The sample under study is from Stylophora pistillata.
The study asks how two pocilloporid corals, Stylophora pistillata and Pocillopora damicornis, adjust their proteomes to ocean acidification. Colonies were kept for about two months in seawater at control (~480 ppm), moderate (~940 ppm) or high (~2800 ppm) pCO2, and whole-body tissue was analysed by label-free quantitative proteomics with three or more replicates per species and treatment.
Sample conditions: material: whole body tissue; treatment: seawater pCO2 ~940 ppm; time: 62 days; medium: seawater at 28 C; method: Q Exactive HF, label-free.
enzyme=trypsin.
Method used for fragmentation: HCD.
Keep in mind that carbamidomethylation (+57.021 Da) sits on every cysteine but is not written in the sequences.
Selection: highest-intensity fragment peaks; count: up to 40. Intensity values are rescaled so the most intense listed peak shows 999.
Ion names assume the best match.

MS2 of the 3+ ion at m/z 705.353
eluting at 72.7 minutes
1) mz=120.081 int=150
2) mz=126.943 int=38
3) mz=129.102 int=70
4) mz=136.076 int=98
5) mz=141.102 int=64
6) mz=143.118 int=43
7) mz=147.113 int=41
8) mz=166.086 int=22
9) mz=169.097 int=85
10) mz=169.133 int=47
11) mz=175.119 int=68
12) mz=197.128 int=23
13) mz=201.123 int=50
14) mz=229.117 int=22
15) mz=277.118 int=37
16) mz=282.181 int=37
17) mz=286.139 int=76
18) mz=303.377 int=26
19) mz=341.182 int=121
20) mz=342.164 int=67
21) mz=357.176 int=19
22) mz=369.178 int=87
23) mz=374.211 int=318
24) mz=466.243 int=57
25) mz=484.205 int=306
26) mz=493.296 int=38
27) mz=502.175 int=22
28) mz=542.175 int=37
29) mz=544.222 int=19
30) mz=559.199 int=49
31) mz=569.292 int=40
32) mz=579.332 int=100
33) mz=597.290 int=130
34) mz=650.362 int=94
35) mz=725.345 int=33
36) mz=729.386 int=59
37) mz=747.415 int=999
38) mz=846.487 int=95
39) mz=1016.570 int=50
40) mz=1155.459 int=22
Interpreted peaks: 175.119: y1, 466.243: y3, 579.332: y4, 650.362: y5, 747.415: y6, 374.211: y6²⁺, 846.487: y7, 369.178: b4, 484.205: b5, 597.290: b6, 725.345: b7, 341.182: a4, 569.292: a6, 141.102: internal PA-CO, 169.097: internal PA, 169.133: internal VP-CO, 197.128: internal VP, 201.123: internal LD-CO, 229.117: internal LD, 282.181: internal PAL, 286.139: internal GLD, 357.176: internal DIQ, 502.175: internal QDEE, 136.076: Y immonium
ID: [Gln->pyro-Glu]-QSGLDIQDEEGLVPALYQR (prob. 99%)
Mods: cyclisation to pyroglutamate on the N-terminus
Intensity explained: 80%
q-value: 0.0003
Source protein: Large proline-rich protein BAG6 (Bag6-a, A0A2B4SP33)
Position in protein: 763-781
Measured neutral mass: 2113.037 Da
Order taken from the database: Q1-L4, D8-L12, Y17-Q18